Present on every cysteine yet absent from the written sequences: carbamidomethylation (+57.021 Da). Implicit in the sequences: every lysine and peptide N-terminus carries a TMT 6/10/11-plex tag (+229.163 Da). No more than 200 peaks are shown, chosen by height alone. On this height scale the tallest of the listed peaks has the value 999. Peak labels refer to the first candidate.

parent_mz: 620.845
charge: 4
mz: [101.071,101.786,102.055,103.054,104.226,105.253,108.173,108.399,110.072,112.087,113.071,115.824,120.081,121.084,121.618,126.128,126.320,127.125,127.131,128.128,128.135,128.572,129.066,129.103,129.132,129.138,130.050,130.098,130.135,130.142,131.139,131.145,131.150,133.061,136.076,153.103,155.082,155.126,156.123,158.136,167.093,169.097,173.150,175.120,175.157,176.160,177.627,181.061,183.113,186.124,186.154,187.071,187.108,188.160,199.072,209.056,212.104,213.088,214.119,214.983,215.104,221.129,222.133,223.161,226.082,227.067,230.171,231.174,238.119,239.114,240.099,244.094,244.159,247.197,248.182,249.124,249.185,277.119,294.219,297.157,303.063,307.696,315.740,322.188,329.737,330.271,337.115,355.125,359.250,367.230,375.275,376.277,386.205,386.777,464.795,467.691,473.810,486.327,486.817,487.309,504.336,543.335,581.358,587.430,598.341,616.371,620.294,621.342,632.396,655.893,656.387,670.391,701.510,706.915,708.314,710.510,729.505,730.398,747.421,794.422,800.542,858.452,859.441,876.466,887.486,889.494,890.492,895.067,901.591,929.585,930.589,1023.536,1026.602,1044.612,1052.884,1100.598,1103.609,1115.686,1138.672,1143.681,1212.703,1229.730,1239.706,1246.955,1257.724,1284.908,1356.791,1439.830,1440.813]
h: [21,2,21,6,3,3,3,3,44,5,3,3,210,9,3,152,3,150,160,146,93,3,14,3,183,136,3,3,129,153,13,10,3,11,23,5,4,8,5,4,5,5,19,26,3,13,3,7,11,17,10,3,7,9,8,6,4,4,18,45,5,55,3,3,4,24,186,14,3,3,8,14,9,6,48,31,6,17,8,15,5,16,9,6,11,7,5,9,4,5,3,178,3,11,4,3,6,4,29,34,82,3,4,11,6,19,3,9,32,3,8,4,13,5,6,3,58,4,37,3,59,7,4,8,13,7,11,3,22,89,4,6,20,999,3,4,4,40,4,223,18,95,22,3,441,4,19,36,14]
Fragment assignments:
ion	m/z
b6+	1044.612
b8+	1257.724
b7+	1143.681
immonium F	120.081
cleaved tag	230.171
reporter ion	129.132
y1+	376.277
reporter ion	127.131
reporter ion	130.142
reporter ion	126.128
reporter ion	127.125
reporter ion	128.128
reporter ion	129.138
reporter ion	130.135
a8+	1229.730
reporter ion	128.135
b5+	929.585
y2+	504.336
b4+	800.542
b3+	729.505
internal TF-CO	221.129
a7+	1115.686
y4+	747.421
b10-H2O+	1439.830
y2-NH3+	487.309
y3+	632.396
internal TF	249.124
a5+	901.591
b8-H2O+	1239.706
immonium E	102.055
immonium Q	101.071
b6-H2O+	1026.602
b9+	1356.791
internal VN	214.119
internal VN-CO	186.124
internal FE	277.119
internal DQ	244.094
b10-NH3+	1440.813
cleaved tag iso1	231.174
a3+	701.510
reporter ion	131.139
b1+	587.430
b2++	329.737
reporter ion	131.145
immonium F iso1	121.084
y2-NH3++	244.159
y5+	876.466
b1++	294.219
y5-H2O+	858.452
internal DV-CO	187.108
y6+	1023.536
internal DV	215.104
y4-NH3+	730.398
y1-NH3+	359.250
b9-NH3++	670.391
y5-NH3+	859.441
y2-H2O+	486.327
b5+ iso1	930.589
internal TF-CO iso1	222.133
reporter ion	131.150
Likeliest peptide: KAAAEDVNVTFEDQQK, near certain
Modified residues: only the fixed ones; Chemical formula: C100[13C]12H181N24[15N]3O35; Explained intensity: 86%; Bonds covered: 15 of 15; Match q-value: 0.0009; Organism: Homo sapiens; Stretches of unproven order: none

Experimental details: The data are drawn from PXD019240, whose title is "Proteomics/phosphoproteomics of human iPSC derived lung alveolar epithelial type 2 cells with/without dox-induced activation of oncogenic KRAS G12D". The material is from Homo sapiens. Sample details: strain: iPSC line with NKX2-1 GFP and SFTPC tdTomato reporters; material: iPSC-derived alveolar epithelial type 2 cells; genotype: doxycycline-inducible KRAS G12D in AAVS1; extract: whole proteome; tmt mix: doxycycline vs vehicle. Proteolysis was carried out with trypsin. The spectra were recorded on Q Exactive HF-X. The peak lists were processed by MaxQuant, which moves fragments of known charge to their 1+ m/z.